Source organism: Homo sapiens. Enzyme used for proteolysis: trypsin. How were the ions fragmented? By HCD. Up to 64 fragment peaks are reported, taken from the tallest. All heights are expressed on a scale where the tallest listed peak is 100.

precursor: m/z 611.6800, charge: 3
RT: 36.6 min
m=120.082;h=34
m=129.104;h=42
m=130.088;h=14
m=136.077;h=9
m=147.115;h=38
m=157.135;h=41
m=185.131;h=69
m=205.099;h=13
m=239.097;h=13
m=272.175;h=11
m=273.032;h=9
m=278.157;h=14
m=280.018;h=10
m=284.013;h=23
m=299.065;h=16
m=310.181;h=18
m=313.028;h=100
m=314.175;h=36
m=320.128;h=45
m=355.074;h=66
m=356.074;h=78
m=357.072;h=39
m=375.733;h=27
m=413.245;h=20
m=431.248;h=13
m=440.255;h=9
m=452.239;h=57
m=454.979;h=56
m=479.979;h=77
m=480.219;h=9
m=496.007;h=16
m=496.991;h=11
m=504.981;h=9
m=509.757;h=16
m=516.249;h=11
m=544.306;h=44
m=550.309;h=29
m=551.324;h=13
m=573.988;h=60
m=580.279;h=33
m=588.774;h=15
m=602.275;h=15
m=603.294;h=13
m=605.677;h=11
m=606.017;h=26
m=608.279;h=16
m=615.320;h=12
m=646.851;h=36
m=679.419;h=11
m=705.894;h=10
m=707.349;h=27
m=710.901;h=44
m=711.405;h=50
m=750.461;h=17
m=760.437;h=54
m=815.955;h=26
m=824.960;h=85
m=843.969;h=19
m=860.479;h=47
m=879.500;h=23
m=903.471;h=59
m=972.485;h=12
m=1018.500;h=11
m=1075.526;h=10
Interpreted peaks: 147.115 [y1], 310.181 [y2], 551.324 [y4], 679.419 [y5], 750.461 [y6], 375.733 [y6^2], 879.500 [y7], 440.255 [y7^2], 646.851 [y11^2], 710.901 [y12^2], 760.437 [y13^2], 824.960 [y14^2], 550.309 [y14^3], 860.479 [y15^2], 573.988 [y15^3], 185.131 [b2], 314.175 [b3], 413.245 [b4], 705.894 [b13^2], 843.969 [b15^2], 129.104 [y1-H2O], 130.088 [y1-NH3], 431.248 [y7-H2O^2], 815.955 [y14-H2O^2], 157.135 [a2], 605.677 [precursor-H2O^3], 136.077 [immonium Y], 711.405 [y12^2 M+1]
Likeliest peptide: LAEVKGNLEEAKQLYK
P(correct): 99%
Chemical formula: C82H137N21O26; Precursor error: +7.5 ppm; Explained intensity: 46%; Backbone bonds with an ion: 12 of 15; Protein: Tetratricopeptide repeat protein 7A (TTC7A, Q9ULT0); Organism: Homo sapiens; Neutral mass: 1832.018 Da